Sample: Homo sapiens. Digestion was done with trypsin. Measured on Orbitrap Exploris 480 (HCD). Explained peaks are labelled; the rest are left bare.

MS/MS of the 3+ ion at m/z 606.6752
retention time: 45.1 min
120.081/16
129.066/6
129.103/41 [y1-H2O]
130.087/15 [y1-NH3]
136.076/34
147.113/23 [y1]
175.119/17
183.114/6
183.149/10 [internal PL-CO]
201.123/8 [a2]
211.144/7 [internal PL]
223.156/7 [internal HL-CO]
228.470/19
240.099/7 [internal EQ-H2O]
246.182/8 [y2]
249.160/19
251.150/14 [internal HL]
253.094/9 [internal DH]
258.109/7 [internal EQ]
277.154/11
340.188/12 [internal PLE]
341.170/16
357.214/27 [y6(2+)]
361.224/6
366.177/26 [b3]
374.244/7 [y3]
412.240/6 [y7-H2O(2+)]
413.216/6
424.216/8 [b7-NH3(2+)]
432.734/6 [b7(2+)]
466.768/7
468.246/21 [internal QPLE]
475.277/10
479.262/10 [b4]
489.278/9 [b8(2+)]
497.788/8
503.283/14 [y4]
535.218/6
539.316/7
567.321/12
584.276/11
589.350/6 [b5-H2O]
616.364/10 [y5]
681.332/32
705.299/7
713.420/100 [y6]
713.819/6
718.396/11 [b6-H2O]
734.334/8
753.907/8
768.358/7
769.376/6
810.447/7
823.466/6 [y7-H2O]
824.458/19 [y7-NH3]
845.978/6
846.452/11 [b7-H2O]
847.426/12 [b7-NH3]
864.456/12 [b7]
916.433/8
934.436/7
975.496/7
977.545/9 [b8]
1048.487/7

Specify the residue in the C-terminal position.
K, that is, lysine.

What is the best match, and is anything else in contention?
IDHLKEQLQPLEQVK - 99%

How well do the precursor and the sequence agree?
Error in ppm: -0.5 (calculated m/z 606.6755).

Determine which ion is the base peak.
m/z 713.420, ion y6, the last 6 residues (PLEQVK), charge 1+.